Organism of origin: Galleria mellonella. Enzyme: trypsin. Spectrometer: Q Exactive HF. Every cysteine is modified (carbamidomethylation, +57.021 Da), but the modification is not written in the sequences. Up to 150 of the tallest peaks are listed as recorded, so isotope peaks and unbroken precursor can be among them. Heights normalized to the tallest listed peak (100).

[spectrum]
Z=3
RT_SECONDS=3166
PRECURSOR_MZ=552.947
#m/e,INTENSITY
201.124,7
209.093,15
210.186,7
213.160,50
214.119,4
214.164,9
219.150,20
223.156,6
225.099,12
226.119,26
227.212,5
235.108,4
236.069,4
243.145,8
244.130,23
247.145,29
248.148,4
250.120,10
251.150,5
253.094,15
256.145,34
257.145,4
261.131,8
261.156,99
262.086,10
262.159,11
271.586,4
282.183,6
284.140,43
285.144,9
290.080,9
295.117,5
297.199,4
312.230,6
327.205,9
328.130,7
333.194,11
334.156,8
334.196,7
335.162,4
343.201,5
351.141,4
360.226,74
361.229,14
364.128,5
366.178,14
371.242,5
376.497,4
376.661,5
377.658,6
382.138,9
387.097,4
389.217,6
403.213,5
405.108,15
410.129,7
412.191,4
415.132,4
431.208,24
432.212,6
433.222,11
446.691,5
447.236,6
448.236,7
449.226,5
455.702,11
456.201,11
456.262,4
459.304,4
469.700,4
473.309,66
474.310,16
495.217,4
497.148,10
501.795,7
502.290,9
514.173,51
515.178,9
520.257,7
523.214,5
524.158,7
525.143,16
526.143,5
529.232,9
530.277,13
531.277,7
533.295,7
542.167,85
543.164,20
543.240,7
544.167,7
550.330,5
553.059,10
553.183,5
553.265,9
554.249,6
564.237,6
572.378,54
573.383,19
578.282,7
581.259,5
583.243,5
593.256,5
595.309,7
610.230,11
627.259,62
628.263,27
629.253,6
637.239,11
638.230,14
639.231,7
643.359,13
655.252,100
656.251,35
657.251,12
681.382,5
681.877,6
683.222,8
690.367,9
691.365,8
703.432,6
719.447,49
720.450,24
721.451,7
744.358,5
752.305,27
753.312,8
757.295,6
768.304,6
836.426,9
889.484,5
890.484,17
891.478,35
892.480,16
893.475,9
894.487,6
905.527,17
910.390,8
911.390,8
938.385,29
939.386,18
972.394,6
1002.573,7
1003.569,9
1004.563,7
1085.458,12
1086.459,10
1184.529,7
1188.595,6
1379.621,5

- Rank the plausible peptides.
    CEDHLPWFVLVNK, 99%

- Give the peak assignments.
  y2 = 261.156, y3 = 360.226, y4 = 473.309, y5 = 572.378, y6 = 719.447, y7 = 905.527, y8 = 1002.573, y8²⁺ = 501.795, b2 = 290.080, b3 = 405.108, b4 = 542.167, b4²⁺ = 271.586, b5 = 655.252, b5²⁺ = 328.130, b6 = 752.305, b7 = 938.385, b7²⁺ = 469.700, b8 = 1085.458, b9 = 1184.529, y2-H2O = 243.145, y2-NH3 = 244.130, y3-NH3 = 343.201, b3-H2O = 387.097, b4-H2O = 524.158, b5-H2O = 637.239, a2 = 262.086, a4 = 514.173, a5 = 627.259, a7 = 910.390, internal-VL = 213.160, internal-VN = 214.119, internal-FV-CO = 219.150, internal-HL-CO = 223.156, internal-DH-CO = 225.099, internal-FV = 247.145, internal-HL = 251.150, internal-DH = 253.094, internal-PW-CO = 256.145, internal-PW = 284.140, internal-VLV = 312.230, internal-LVN = 327.205, internal-WF = 334.156, internal-EDH-H2O = 364.128, internal-DHL = 366.178, internal-EDH = 382.138, internal-PWF = 431.208, internal-WFV = 433.222, internal-PWFV = 530.277, internal-PWFVL = 643.359, internal-VL 13C = 214.164, internal-FV 13C = 248.148, y2 13C = 262.159, internal-PW 13C = 285.144, internal-WF 13C = 335.162, y3 13C = 361.229, internal-PWF 13C = 432.212, y4 13C = 474.310, a4 13C = 515.178, internal-PWFV 13C = 531.277, y5 13C = 573.383, a5 13C = 628.263, b5 13C = 656.251, b5 13C2 = 657.251, y6 13C = 720.450, y6 13C2 = 721.451, b6 13C = 753.312, a7 13C = 911.390, b7 13C = 939.386, y8 13C = 1003.569, b8 13C = 1086.459